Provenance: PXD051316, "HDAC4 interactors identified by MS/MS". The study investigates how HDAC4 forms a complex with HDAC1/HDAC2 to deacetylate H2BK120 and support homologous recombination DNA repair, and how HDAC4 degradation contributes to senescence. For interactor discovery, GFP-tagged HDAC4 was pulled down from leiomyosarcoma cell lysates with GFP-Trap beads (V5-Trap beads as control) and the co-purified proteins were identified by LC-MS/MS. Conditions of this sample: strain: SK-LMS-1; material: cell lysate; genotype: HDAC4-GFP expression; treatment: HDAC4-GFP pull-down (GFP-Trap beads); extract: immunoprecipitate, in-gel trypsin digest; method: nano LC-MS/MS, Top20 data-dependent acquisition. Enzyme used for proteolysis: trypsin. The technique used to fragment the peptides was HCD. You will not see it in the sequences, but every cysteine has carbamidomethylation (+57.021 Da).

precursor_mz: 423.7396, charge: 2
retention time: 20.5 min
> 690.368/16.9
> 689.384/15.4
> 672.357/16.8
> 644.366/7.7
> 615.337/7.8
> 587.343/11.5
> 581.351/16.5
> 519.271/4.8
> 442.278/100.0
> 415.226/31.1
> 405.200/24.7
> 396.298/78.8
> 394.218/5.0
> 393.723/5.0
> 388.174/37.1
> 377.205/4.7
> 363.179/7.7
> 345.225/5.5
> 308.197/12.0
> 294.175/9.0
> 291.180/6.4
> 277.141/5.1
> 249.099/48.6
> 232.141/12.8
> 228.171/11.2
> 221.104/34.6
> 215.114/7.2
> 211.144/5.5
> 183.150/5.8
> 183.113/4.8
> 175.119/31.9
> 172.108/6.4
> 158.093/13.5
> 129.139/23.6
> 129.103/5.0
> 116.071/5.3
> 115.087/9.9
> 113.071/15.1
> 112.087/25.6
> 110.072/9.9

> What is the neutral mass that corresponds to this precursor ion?
That works out to 845.465 Da: (m/z − 1.00728) × 2.

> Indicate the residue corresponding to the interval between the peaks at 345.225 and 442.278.
The gap equals 97.053 and corresponds to proline (P), which has a residue mass of 97.053.

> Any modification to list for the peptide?
Yes, the peptide is modified: cyclisation to pyroglutamate on the N-terminus.

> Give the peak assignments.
{"y1": 175.119, "y2": 232.141, "y3": 345.225, "y4": 442.278, "b2": 249.099, "b3": 405.200, "b5": 615.337, "b6": 672.357, "y1-NH3": 158.093, "y2-NH3": 215.114, "y5-NH3": 581.351, "y5-NH3 2+": 291.180, "b3-NH3": 388.174, "a2": 221.104, "a3": 377.205, "a5": 587.343, "a6": 644.366, "precursor-NH3 2+": 415.226, "internal PL-CO": 183.150, "internal PL": 211.144, "H immonium": 110.072, "R-NH3 immonium": 112.087}

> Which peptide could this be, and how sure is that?
(-17.03)-QHRPLGR (0.98)

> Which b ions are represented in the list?
b2, b3, b5 and b6.

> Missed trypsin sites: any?
It has none.